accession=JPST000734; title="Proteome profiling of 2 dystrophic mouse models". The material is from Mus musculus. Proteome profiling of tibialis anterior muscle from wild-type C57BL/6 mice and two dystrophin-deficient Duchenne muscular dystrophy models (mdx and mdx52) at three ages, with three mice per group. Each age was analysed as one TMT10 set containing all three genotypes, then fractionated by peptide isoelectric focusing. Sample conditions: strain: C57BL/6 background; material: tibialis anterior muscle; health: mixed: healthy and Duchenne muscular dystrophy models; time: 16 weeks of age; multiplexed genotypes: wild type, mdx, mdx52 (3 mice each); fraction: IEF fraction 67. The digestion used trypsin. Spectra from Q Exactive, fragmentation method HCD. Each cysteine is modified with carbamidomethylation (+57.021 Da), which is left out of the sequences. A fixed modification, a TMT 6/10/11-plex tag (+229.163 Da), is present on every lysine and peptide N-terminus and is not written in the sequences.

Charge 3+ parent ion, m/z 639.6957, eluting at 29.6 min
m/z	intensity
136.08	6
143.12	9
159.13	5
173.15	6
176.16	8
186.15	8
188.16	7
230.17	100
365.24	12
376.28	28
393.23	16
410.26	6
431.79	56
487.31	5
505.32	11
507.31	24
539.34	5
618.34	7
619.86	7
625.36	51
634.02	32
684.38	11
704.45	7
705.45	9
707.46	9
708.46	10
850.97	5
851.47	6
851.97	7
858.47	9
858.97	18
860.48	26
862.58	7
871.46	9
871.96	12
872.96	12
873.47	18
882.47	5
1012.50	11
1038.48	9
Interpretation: YR[+0.9840]ENFDKEK (moderate, 70%); or YREN[+0.9840]FDKEK (very weak, 15%)
These differ only in where the modification sits.
Identified fragments, assuming the first: y1 +K (376.28); y2 +E (505.32); y3 +K (862.58); y3(2+) (431.79); y6(2+) +NFD (619.86); y7(2+) +E (684.38); b1 +Y (393.23); y2-H2O (487.31); b6-NH3 (1038.48); a1 (365.24); precursor-NH3(3+) (634.02); Imm-Y (136.08); whole tag (230.17)